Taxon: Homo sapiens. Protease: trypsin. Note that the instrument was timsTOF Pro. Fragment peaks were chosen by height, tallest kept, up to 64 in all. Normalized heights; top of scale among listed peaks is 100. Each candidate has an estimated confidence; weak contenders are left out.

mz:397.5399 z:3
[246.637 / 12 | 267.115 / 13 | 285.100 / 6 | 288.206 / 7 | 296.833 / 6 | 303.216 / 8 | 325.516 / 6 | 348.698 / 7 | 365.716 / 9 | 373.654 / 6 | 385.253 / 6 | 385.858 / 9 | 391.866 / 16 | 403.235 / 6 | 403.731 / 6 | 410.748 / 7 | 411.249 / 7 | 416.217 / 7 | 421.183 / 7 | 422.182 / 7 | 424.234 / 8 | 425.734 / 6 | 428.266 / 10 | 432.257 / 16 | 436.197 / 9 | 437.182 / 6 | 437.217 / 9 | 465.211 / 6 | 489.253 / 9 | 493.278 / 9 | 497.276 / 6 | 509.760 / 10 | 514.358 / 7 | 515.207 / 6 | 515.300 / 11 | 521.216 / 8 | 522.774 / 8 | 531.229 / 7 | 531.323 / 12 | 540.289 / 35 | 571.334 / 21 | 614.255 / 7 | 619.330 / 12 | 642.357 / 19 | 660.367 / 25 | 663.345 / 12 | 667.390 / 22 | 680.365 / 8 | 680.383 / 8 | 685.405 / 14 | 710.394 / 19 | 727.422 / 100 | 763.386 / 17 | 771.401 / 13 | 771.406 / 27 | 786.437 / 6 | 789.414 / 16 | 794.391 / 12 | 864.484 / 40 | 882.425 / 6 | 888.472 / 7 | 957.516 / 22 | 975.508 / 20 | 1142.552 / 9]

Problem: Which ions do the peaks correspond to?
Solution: 303.216 (y2 +KR), 432.257 (y3 +E), 531.323 (y4 +V), 660.367 (y5 +E), 789.414 (y6 +E), 888.472 (y7 +V), 296.833 (y7(3+)), 531.229 (b4), 642.357 (y5-H2O), 771.401 (y6-H2O), 285.100 (b2-H2O)

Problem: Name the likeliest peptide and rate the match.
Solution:
1. QC[Propionamide]VEEVEKR	fairly confident, 90%